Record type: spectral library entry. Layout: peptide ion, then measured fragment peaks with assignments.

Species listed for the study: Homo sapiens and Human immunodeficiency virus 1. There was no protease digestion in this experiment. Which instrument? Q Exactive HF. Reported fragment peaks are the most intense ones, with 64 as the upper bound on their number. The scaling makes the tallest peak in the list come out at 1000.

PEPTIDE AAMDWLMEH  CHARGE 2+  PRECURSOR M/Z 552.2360
[
84.044|110 Imm-E-H2O
84.081|588
86.096|1000 Imm-L/I
101.071|57
102.055|51 Imm-E
104.053|512 Imm-M
104.071|80
104.107|41
110.071|400 Imm-H
115.087|257 a2+
120.081|964
127.087|40
129.102|632
131.082|77
132.102|63
136.076|348
143.081|180 b2+
156.077|227 y1+
157.134|92
159.076|41
159.092|62 Imm-W
159.113|47
165.055|65
166.086|756
171.113|59
173.103|41
182.081|125
183.149|50
184.074|81
185.128|67
207.113|64
213.847|79
221.128|55
226.155|48
229.100|42
229.155|233
235.108|46
243.155|48
247.075|85
249.123|65
267.109|47 y2-H2O+
267.134|342
285.119|57 y2+
296.136|91
303.145|40
380.163|43
399.198|43
409.219|88
415.197|37 internal-DWL
416.160|141 y3+
480.256|146
529.244|131 y4+
609.359|61
627.324|259
682.364|61
715.322|117 y5+
758.364|137
772.468|65
830.349|132 y6+
841.400|49
848.411|109
859.408|52
916.463|37
1006.479|57
]
Certainty: 99%

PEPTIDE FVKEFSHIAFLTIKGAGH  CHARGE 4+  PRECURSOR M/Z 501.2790
[
139.038|177
143.081|135
146.081|163
153.999|210
156.077|425 y1+
157.134|112
159.059|239
165.055|120
166.086|597
182.081|152
183.076|496
185.128|184
187.054|168
187.144|115
188.092|250
191.118|142
201.123|98
206.102|559
213.098|139 y2+
215.139|114
219.113|143
219.149|903 a2+
229.118|137
235.119|350
237.123|803
247.144|196 b2+
247.165|83
265.031|338
300.138|203
332.194|96 internal-IAF
334.187|114
336.068|417
341.157|501 y4+
418.208|111
469.252|361 y5+
484.121|130
515.261|1000
520.252|138
582.336|161 y6+
629.304|185
630.284|98
641.340|156
683.383|343 y7+
701.324|395
754.423|141
784.367|157
796.466|144 y8+
802.375|127
814.402|200
841.390|366
847.445|131 a7+
859.401|214
875.440|272 b7+
883.467|230
943.537|102 y9+
960.490|184
1014.572|258 y10+
1059.561|131 b9+
1206.628|149 b10+
1312.710|85
1402.751|90 b12-H2O+
1609.854|100 y15-H2O+
1755.954|440 y16+
2002.102|550 p+
]
Certainty: 99%